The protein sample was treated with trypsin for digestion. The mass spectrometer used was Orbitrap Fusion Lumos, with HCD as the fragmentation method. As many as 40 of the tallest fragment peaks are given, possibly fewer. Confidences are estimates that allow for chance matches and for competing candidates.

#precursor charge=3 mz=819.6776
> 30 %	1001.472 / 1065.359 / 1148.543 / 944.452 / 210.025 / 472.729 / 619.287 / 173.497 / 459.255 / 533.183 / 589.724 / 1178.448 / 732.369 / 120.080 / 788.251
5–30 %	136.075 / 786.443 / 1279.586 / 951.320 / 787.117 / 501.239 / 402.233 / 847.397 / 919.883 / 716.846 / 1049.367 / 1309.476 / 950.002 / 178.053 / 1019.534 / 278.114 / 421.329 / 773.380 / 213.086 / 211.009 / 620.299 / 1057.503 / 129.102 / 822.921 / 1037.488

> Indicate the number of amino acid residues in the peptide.
Residue count: 22.

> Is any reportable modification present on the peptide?
Yes. On the peptide: oxidation on M2 and carbamidomethylation on C17.

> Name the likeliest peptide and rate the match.
DM(ox)HGDSEYNIMFGPDIC(cam)GPGTK
Probability correct: 0.99
Runners-up: nothing close

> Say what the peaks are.
402.233 (y4); 459.255 (y5); 619.287 (y6); 732.369 (y7); 847.397 (y8); 944.452 (y9); 472.729 (y9^2); 1001.472 (y10); 501.239 (y10^2); 1148.543 (y11); 1279.586 (y12); 788.251 (b7); 951.320 (b8); 1065.359 (b9); 533.183 (b9^2); 1178.448 (b10); 589.724 (b10^2); 1309.476 (b11); 129.102 (y1-18); 213.086 (int PD); 278.114 (int YN); 120.080 (imm(F)); 136.075 (imm(Y))

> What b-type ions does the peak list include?
b7, b8, b9, b10 and b11.